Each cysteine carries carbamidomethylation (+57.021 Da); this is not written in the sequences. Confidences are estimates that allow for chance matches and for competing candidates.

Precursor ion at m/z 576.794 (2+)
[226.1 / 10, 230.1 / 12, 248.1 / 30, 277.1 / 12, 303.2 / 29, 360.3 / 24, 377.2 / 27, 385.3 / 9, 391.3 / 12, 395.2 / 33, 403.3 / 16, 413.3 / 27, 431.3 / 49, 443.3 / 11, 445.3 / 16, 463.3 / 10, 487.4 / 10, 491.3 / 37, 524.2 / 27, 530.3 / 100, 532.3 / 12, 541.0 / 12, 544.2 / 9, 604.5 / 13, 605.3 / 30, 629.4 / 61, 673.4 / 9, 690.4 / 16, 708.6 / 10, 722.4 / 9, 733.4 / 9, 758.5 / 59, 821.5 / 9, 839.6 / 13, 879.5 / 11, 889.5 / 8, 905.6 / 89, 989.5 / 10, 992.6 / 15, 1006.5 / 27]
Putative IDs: {"CSFEVVQGVK": "near certain, 99%"}
PTMs: only the fixed ones; Elemental formula: C50H81N13O16S; Backbone bonds with an ion: 8 of 9; Precursor neutral mass: 1151.573 Da; Residues the ladder does not order: G8-V9
Assignments:
530.3	y5
905.6	y8
629.4	y6
758.5	y7
431.3	y4
395.2	b3
605.3	b5-18
248.1	b2
303.2	y3
413.3	y4-18
524.2	b4
377.2	b3-18
1006.5	b9
992.6	y9
230.1	b2-18
879.5	a8
989.5	b9-17
722.4	b6
889.5	b8-18

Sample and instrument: In terms of species, the sample is from Leishmania donovani. Experimental condition: strain: HU3; material: promastigote cells; time: mid-logarithmic growth phase; medium: RPMI with 10% fetal bovine serum and hemin. Digested with trypsin. Spectra were acquired on LTQ Orbitrap Velos. Fragment m/z values are accurate only to about 0.5.